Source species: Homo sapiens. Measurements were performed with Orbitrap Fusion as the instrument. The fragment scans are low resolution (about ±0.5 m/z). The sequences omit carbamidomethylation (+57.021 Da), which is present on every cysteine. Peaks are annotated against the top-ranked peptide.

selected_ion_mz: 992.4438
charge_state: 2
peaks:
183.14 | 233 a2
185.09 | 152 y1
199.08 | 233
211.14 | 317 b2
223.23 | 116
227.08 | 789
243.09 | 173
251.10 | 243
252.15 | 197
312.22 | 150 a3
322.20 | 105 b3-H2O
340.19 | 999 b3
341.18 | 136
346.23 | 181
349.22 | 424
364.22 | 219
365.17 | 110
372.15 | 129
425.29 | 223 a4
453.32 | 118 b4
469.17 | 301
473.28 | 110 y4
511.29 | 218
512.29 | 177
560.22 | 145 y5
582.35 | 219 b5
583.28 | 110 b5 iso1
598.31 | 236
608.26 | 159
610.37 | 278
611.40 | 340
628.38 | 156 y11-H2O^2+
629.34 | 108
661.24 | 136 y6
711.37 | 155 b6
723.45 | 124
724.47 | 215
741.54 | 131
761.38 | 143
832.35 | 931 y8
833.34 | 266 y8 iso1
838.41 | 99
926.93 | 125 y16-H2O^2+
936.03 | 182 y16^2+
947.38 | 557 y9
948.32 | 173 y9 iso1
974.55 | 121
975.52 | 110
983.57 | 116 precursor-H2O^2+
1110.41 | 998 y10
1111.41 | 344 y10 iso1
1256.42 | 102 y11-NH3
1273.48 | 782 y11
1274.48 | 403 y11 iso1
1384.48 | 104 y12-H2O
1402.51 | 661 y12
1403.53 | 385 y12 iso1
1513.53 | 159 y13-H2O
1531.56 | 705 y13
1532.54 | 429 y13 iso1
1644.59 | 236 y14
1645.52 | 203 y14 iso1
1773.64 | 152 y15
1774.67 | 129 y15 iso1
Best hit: LPEIEEYYDGNTSSNSR[+10.0083]
Probability correct: 0.99
Not ruled out: none in contention
Mods: a heavy SILAC label on R17
Mass error: -0.1 ppm
Explained intensity: 67%
Cleavages seen: 13 of 16
Residues the ladder does not order: G10-N11, S14-S16